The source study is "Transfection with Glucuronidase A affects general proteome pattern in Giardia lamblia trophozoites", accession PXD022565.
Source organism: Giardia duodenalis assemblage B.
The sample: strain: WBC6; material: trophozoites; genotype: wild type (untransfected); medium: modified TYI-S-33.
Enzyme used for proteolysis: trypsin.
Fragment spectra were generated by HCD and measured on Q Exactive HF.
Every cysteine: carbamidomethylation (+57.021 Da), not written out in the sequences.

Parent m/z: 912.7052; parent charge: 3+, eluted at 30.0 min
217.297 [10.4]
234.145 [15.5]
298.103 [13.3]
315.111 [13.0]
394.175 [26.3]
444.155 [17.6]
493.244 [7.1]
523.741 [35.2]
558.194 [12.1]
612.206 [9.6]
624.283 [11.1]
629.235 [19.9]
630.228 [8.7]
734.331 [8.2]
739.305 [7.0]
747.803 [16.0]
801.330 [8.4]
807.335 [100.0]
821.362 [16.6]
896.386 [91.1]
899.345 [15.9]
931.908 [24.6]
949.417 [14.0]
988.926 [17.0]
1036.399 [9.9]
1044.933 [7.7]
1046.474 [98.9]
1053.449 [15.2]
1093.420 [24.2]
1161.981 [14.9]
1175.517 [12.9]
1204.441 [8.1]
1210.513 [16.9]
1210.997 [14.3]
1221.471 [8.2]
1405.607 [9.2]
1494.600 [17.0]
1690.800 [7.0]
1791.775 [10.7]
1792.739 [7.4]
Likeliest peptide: EADPGCENAPTVCLQGHCDMVCSK isolated at M+1 (confidence 90%)
Mods: only the fixed ones; Elemental formula: C107H171N33O41S5; Order not shown by the fragments: E1-D3, G5-C6, P10-V12, C13-L14, S23-K24
Ion assignments:
217.297 [10.4] [unassigned]
234.145 [15.5] [y2]
298.103 [13.3] [b3-H2O]
315.111 [13.0] [internal PGC]
394.175 [26.3] [y3]
444.155 [17.6] [internal PGCE]
493.244 [7.1] [y4]
523.741 [35.2] [unassigned]
558.194 [12.1] [internal PGCEN]
612.206 [9.6] [b6-H2O]
624.283 [11.1] [y5]
629.235 [19.9] [internal PGCENA]
630.228 [8.7] [b6]
734.331 [8.2] [unassigned]
739.305 [7.0] [y6]
747.803 [16.0] [y12++]
801.330 [8.4] [unassigned]
807.335 [100.0] [y21+++]
821.362 [16.6] [unassigned]
896.386 [91.1] [y15++]
899.345 [15.9] [y7]
931.908 [24.6] [y16++]
949.417 [14.0] [unassigned]
988.926 [17.0] [y17++]
1036.399 [9.9] [y8]
1044.933 [7.7] [y18-NH3++]
1046.474 [98.9] [unassigned]
1053.449 [15.2] [y18++]
1093.420 [24.2] [y9]
1161.981 [14.9] [y20++]
1175.517 [12.9] [unassigned]
1204.441 [8.1] [y10-NH3]
1210.513 [16.9] [y21++]
1210.997 [14.3] [unassigned]
1221.471 [8.2] [y10]
1405.607 [9.2] [unassigned]
1494.600 [17.0] [y12]
1690.800 [7.0] [unassigned]
1791.775 [10.7] [y15]
1792.739 [7.4] [unassigned]
Likely interfering peptide: ELEQKPVGSTVYTEEPGASSEDLDR, 3+, precursor 912.77. Ions: y6 734.33, y7 821.36, y9 949.42, y10 1046.47, y11 1175.52, y13 1405.61